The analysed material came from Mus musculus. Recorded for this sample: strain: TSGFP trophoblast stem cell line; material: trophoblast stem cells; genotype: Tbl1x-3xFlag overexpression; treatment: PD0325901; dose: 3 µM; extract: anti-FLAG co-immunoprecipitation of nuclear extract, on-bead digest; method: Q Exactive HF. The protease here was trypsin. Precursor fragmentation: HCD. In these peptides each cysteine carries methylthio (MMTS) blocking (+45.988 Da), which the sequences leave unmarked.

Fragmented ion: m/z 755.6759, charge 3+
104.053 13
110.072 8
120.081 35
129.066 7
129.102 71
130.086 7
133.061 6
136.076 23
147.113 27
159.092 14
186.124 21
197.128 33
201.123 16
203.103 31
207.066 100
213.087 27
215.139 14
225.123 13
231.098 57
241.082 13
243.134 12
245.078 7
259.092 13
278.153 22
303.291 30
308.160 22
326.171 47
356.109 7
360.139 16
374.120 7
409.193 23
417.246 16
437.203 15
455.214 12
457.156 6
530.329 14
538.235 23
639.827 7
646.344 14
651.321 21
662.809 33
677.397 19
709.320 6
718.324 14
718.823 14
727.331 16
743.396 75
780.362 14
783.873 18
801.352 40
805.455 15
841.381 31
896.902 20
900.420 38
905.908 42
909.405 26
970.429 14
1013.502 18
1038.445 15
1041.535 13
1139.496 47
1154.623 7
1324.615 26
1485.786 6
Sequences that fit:
- [Gln->pyro-Glu]-QITEEDLEGKTEEEIEMMK [99%]
Theoretical neutral mass: 2264.0076 Da | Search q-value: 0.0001 | Protein match: U4/U6.U5 small nuclear ribonucleoprotein 27 kDa protein (Snrnp27, Q8K194) | Protein's organism: Mus musculus | Precursor neutral mass: 2264.006 Da | Stretches of unproven order: Q1-I2, G9-K10
Fragment ions:
- y_1+, 147.113
- y_2+, 278.153
- y_3+, 409.193
- y_4+, 538.235
- y_5+, 651.321
- y_6+, 780.362
- y_7+, 909.405
- y_8+, 1038.445
- y_9+, 1139.496
- y_11+, 1324.615
- y_11++, 662.809
- y_12++, 727.331
- y_13++, 783.873
- y_14++, 841.381
- y_15++, 905.908
- y_16++, 970.429
- b_2+, 225.123
- b_3+, 326.171
- b_4+, 455.214
- y_1-H2O+, 129.102
- y_1-NH3+, 130.086
- y_12-H2O++, 718.324
- y_12-NH3++, 718.823
- y_15-H2O++, 896.902
- b_3-H2O+, 308.160
- b_4-H2O+, 437.203
- a_2+, 197.128
- int(GK), 186.124
- int(TE-CO), 203.103
- int(TE-H2O), 213.087
- int(IT), 215.139
- int(TE), 231.098
- int(EE-H2O), 241.082
- int(LE), 243.134
- int(ED), 245.078
- int(EE), 259.092
- int(EED-H2O), 356.109
- int(TEE), 360.139
- int(EED), 374.120
- imm M, 104.053